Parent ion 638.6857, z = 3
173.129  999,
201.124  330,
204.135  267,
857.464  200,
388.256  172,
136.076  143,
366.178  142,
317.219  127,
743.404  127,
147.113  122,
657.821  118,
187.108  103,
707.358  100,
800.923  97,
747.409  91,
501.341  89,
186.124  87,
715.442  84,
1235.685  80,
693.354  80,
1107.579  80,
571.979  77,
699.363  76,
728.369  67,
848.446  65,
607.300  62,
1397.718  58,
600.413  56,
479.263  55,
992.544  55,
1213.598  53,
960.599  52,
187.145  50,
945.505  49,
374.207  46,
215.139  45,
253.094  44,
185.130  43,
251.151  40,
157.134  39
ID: TVLDHLKDGGYDVIAIGK (confidence 99%)
PTMs: none; Calculated monoisotopic mass: 1913.0258 Da; Error: +4.9 ppm; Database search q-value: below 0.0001; Source protein: Phosphopentomutase (deoB, P63925); Residues: 223-240; Protein's organism: Staphylococcus aureus; Neutral mass: 1913.035 Da; Residues the ladder does not order: T1-V2, H5-K7, G9-Y11
Annotation: 136.076 (immonium Y), 147.113 (y1), 157.134 (internal IA-CO), 173.129 (a2), 185.130 (internal IA), 186.124 (y2-H2O), 187.108 (y2-NH3), 201.124 (b2), 204.135 (y2), 251.151 (internal HL), 253.094 (internal DH), 317.219 (y3), 366.178 (internal LDH), 388.256 (y4), 479.263 (internal LDHL), 501.341 (y5), 571.979 (y16^3+), 600.413 (y6), 657.821 (b12^2+), 707.358 (b13^2+), 715.442 (y7), 743.404 (y14^2+), 800.923 (y15^2+), 857.464 (y16^2+), 992.544 (y10), 1107.579 (y11)

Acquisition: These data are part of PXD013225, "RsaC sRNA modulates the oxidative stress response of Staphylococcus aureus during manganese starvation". The sample was prepared from Staphylococcus aureus. Cytoplasmic protein extracts from cells grown 6 h, trypsin digestion, label-free spectral count nanoLC-MS/MS (TripleTOF 5600 or Q Exactive), in triplicate. Conditions of this sample: material: cytoplasmic proteins; method: label-free nanoLC-MS/MS. Enzymatic digestion was performed using trypsin.